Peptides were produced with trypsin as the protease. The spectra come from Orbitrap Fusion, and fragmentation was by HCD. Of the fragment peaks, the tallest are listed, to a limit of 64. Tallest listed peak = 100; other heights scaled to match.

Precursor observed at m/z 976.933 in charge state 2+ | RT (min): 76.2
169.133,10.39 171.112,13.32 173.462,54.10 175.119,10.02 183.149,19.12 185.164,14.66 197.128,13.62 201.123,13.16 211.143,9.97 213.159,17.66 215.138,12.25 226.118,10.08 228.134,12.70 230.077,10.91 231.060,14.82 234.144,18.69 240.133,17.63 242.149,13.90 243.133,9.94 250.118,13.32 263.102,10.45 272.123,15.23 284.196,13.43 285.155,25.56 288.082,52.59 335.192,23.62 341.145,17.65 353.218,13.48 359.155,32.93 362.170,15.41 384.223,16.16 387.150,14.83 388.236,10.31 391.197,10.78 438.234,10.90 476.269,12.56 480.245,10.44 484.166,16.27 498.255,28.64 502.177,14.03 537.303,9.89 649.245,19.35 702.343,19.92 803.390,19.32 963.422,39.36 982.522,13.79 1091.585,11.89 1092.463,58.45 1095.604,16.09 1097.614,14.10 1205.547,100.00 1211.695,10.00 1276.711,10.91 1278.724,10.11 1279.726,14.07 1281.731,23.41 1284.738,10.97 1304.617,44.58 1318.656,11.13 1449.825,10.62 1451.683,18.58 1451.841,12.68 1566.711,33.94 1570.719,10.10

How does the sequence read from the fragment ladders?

The precursor's neutral mass is 1951.851 Da, given m/z 976.933 and charge 2+.

The y series is read from the C-terminus and starts from water plus a proton (19.018):
y2 234.144: +215.126 = a gap that may be K + S (this step gives no order)
y3 335.192: +101.048 = T
y4 498.255: +163.063 = Y
y6 702.343: +204.088 = a gap that may be F + G (this step gives no order)
y7 803.390: +101.047 = T
y8 963.422: +160.032 = C(+57.02)
y9 1092.463: +129.041 = E
y10 1205.547: +113.084 = L/I
y11 1304.617: +99.070 = V
y12 1451.683: +147.066 = F
y13 1566.711: +115.028 = D
From the last y ion to the whole peptide (MH+): 386.15 = residues not identified by this step

Start at 1.007 (a proton) and follow the b series from the N-terminus:
b2 231.060: +230.053 = a mass that would fit D + D
b3 288.082: +57.022 = G
b4 387.150: +99.068 = V
b5 502.177: +115.027 = D
b6 649.245: +147.068 = F

Combined: {230.053}GVDFVLEC(+57.02)T{204.088}YT{215.126}. These steps give only the mass of each gap. Leu and Ile weigh the same, so both are written L.

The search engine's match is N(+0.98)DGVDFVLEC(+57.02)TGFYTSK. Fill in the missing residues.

230.053: N(+0.98)D, 230.054 by calculation
204.088: GF, 204.090 by calculation
215.126: SK, 215.127 by calculation
Peptide mass: 1951.851 Da (calculated).

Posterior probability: 0.98
Assignments: 1205.547: y10, 1092.463: y9, 288.082: b3, 1304.617: y11, 963.422: y8, 1566.711: y13, 359.155: a4, 498.255: y4, 335.192: y3, 702.343: y6, 649.245: b6, 803.390: y7, 234.144: y2, 1451.683: y12, 213.159: internal VL, 484.166: b5-H2O, 362.170: internal VDF, 272.123: internal DGV, 387.150: b4, 231.060: b2, 185.164: internal VL-CO, 502.177: b5, 215.138: internal LE-CO, 263.102: internal DF, 480.245: y4-H2O, 243.133: internal LE